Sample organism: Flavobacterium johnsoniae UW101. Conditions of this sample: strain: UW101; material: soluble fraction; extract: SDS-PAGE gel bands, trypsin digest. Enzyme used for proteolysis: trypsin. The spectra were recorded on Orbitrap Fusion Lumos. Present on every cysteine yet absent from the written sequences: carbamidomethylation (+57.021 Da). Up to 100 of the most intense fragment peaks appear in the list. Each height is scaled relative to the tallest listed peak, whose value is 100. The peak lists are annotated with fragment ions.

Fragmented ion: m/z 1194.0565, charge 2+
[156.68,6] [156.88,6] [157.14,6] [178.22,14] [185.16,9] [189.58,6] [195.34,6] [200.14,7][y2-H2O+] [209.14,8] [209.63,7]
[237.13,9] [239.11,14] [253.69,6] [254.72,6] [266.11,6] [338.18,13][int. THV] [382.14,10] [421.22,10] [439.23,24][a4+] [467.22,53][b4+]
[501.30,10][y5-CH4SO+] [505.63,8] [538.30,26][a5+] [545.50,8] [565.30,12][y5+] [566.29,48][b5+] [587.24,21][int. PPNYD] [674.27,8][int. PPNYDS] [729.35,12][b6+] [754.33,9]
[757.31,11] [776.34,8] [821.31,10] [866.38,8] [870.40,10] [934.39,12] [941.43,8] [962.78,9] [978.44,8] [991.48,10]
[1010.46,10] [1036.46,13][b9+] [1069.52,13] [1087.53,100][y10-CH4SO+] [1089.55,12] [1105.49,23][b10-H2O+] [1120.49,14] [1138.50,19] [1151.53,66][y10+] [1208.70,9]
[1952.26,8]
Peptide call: LDTHVYSGYSIPPNYDSM(ox)IAK 90%
Chemical formula: C107H159N25O35S | Calculated mass: 2386.1151 Da | Mass error: -7.0 ppm | Cleavages seen: 6 of 20 | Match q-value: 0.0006 | Protein match: Biotin carboxylase (Fjoh_0644, A5FM87) | Species: Flavobacterium johnsoniae | Neutral mass: 2386.098 Da